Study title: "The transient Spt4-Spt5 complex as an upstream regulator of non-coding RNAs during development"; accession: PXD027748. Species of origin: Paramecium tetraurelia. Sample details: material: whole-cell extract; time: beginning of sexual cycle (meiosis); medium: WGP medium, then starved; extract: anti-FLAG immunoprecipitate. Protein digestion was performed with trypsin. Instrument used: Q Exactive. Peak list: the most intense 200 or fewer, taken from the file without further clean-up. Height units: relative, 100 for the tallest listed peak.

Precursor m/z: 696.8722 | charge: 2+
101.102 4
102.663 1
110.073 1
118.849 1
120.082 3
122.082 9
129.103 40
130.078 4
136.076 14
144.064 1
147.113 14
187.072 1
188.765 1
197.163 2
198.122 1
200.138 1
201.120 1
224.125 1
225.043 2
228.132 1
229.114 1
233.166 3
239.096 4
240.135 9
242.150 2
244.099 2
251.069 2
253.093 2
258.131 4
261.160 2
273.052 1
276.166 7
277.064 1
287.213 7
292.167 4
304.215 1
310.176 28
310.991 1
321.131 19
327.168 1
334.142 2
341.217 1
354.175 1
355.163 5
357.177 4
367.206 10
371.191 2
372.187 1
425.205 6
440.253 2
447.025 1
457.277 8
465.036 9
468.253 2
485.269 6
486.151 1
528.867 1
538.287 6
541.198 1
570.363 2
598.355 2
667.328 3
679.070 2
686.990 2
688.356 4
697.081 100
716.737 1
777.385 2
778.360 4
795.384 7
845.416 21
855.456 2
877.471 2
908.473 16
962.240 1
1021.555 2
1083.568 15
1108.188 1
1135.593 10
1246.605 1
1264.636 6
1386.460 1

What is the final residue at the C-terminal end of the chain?
It is lysine (K).

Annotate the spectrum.
147.113 [y_1], 310.176 [y_2], 425.205 [y_3], 538.287 [y_4], 667.328 [y_5], 795.384 [y_6], 908.473 [y_7], 1021.555 [y_8], 1135.593 [y_9], 1264.636 [y_10], 372.187 [b_3], 485.269 [b_4], 598.355 [b_5], 855.456 [b_7], 1083.568 [b_9], 129.103 [y_1-H2O], 292.167 [y_2-H2O], 777.385 [y_6-H2O], 778.360 [y_6-NH3], 240.135 [b_2-H2O], 354.175 [b_3-H2O], 355.163 [b_3-NH3], 457.277 [a_4], 570.363 [a_5], 688.356 [prec-NH3²⁺], 200.138 [internal NI-CO], 228.132 [internal NI], 242.150 [internal IQ], 341.217 [internal NII], 357.177 [internal ENI], 371.191 [internal IQE], 136.076 [Y immonium]

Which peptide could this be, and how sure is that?
KENIIQELDYK 99%

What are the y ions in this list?
y1, y2, y3, y4, y5, y6, y7, y8, y9 and y10.

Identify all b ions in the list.
b3, b4, b5, b7 and b9.

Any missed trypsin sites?
Missed sites: 1, after K1.